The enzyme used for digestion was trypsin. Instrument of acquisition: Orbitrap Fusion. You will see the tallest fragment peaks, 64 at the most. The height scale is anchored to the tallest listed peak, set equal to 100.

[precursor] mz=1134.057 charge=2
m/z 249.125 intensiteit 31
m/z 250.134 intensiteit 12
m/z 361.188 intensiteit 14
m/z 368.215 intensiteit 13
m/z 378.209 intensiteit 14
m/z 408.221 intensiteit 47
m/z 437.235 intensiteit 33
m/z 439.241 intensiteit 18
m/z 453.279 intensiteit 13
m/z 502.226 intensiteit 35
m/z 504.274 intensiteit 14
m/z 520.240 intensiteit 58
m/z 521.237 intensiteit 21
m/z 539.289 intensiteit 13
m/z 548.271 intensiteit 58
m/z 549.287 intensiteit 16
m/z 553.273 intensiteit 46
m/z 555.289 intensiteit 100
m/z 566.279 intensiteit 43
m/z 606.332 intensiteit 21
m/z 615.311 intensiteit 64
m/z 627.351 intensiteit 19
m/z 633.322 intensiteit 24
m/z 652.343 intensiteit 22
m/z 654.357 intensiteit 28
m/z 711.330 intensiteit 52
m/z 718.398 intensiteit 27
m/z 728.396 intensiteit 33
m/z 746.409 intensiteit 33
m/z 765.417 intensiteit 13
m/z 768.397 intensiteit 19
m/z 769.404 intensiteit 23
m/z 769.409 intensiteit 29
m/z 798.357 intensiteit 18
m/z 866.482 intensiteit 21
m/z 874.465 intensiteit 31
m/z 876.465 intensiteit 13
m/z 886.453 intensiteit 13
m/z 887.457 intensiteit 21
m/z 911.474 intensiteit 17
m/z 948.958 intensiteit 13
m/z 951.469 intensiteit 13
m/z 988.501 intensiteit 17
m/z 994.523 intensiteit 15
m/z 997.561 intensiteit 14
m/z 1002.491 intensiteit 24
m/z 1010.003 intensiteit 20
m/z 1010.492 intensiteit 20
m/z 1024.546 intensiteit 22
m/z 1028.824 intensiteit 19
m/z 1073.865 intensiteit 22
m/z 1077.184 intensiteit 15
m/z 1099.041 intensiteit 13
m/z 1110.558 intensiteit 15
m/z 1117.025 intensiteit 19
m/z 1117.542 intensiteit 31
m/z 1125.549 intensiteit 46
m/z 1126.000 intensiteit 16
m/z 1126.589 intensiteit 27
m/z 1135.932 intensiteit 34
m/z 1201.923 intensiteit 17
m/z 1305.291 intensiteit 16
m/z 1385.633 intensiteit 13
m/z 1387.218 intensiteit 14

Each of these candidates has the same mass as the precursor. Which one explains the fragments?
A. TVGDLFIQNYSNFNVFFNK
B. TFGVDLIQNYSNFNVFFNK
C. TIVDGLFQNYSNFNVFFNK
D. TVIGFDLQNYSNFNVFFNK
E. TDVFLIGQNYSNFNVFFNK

The answer is TFGVDLIQNYSNFNVFFNK, option B. The b and y ions that match come to 8 for A, 11 for B, 7 for C, 9 for D and 7 for E.

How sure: 0.99
Fragment annotation:
249.125	b2
361.188	internal FNV
408.221	y3
502.226	b5-H2O
520.240	b5
555.289	y4
615.311	b6-H2O
633.322	b6
654.357	y5
728.396	b7-H2O
746.409	b7
768.397	y6
874.465	b8
988.501	b9
1010.003	y17++
1125.549	precursor-NH3++